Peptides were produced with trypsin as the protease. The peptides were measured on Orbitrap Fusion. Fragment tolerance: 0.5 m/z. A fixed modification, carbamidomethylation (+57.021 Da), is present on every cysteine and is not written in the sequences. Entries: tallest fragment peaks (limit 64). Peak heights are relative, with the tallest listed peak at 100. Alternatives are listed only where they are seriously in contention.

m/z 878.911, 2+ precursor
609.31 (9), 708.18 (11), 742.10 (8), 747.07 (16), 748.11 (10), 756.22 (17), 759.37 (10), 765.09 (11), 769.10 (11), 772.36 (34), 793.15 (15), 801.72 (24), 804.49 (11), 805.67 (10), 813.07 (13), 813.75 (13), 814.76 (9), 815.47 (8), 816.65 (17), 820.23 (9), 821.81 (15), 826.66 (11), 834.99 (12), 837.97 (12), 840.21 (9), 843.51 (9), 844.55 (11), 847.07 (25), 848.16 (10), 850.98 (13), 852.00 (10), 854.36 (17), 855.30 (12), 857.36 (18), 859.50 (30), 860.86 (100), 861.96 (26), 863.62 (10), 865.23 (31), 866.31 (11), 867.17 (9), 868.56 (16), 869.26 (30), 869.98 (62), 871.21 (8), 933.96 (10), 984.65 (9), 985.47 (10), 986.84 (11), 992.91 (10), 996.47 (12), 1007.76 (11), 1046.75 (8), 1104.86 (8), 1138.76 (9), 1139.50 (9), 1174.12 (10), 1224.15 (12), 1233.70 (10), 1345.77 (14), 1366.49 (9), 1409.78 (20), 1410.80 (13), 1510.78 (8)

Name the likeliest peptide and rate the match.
{"VM[+15.9949]TPAEQLVYAM[+15.9949]DEK": "99%"}

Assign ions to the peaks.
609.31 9 y5
708.18 11 ?
742.10 8 ?
747.07 16 ?
748.11 10 ?
756.22 17 ?
759.37 10 ?
765.09 11 ?
769.10 11 ?
772.36 34 y6
793.15 15 ?
801.72 24 ?
804.49 11 ?
805.67 10 ?
813.07 13 ?
813.75 13 ?
814.76 9 ?
815.47 8 ?
816.65 17 ?
820.23 9 ?
821.81 15 ?
826.66 11 ?
834.99 12 ?
837.97 12 ?
840.21 9 ?
843.51 9 ?
844.55 11 ?
847.07 25 ?
848.16 10 ?
850.98 13 ?
852.00 10 ?
854.36 17 y7-NH3
855.30 12 y7-NH3 M+1
857.36 18 ?
859.50 30 ?
860.86 100 ?
861.96 26 ?
863.62 10 ?
865.23 31 ?
866.31 11 ?
867.17 9 ?
868.56 16 ?
869.26 30 ?
869.98 62 prec-H2O++
871.21 8 ?
933.96 10 ?
984.65 9 y8
985.47 10 b9
986.84 11 ?
992.91 10 ?
996.47 12 ?
1007.76 11 ?
1046.75 8 ?
1104.86 8 ?
1138.76 9 ?
1139.50 9 ?
1174.12 10 ?
1224.15 12 ?
1233.70 10 ?
1345.77 14 ?
1366.49 9 b12
1409.78 20 y12
1410.80 13 y12 M+1
1510.78 8 y13

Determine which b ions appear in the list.
b9 and b12.